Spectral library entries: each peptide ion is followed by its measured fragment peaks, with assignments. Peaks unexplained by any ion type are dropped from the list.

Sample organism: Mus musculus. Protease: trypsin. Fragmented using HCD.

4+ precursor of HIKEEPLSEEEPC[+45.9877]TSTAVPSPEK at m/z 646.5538
147.113[0.10] (y1+)
227.103[0.07] (EP internal)
247.057[0.05] (PC[+45.9877] internal)
251.150[0.06] (b2+)
259.092[0.06] (EE internal)
279.150[0.09] (y5++)
348.104[0.05] (PC[+45.9877]T internal)
373.208[0.39] (y3+)
424.237[0.14] (b7++)
460.241[0.10] (y4+)
532.273[0.08] (b9++)
539.280[0.09] (y5-H2O+)
556.914[0.06] (b14+++)
557.293[1.00] (y5+)
596.797[0.14] (b10++)
652.310[0.08] (b11-H2O++)
656.361[0.28] (y6+)
661.317[0.73] (b11++)
709.843[0.08] (b12++)
727.398[0.27] (y7+)
784.341[0.24] (b13++)
825.856[0.06] (b14-H2O++)
828.446[0.15] (y8+)
834.862[0.06] (b14++)
835.367[0.07] (b14++ 13C)
847.465[0.05] (b7+)
869.381[0.06] (b15-H2O++)
869.880[0.08] (b15-H2O++ 13C)
915.479[0.11] (y9+)
919.897[0.09] (b16-H2O++)
1321.629[0.12] (b11+)
Probability: 0.99

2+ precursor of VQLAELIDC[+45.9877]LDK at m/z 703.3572
101.071[0.12] (Imm-Q)
147.113[0.09] (y1+)
211.108[0.22] (b2-NH3+)
228.134[1.00] (b2+)
314.170[0.14] (LAE internal)
341.218[0.26] (b3+)
524.221[0.17] (y4+)
639.245[0.20] (y5+)
644.818[0.11] (y11-H2O++)
752.332[0.21] (y6+)
865.415[0.23] (y7+)
994.458[0.28] (y8+)
1065.495[0.40] (y9+)
1178.580[0.66] (y10+)
Probability: 0.99

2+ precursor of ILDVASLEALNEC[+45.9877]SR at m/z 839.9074
171.112[0.06] (VA internal)
175.119[0.14] (y1+)
199.180[0.35] (a2+)
201.123[0.06] (SL internal)
215.102[0.07] (DV internal)
215.139[0.04] (LE-CO internal)
227.175[0.28] (b2+)
228.134[0.11] (LN internal)
229.118[0.06] (LD internal)
243.134[0.05] (LE internal)
244.093[0.06] (NE internal)
262.150[0.15] (y2+)
286.139[0.07] (DVA internal)
328.186[0.16] (LDV internal)
342.202[0.82] (b3+)
399.224[0.18] (LDVA internal)
411.149[0.04] (y3+)
540.193[0.27] (y4+)
581.328[0.06] (b6-H2O+)
654.236[0.21] (y5+)
767.318[0.26] (y6+)
967.396[0.70] (y8+)
1080.479[0.36] (y9+)
1167.512[0.98] (y10+)
1238.548[1.00] (y11+)
1337.619[0.15] (y12+)
1452.645[0.44] (y13+)
Probability: 0.99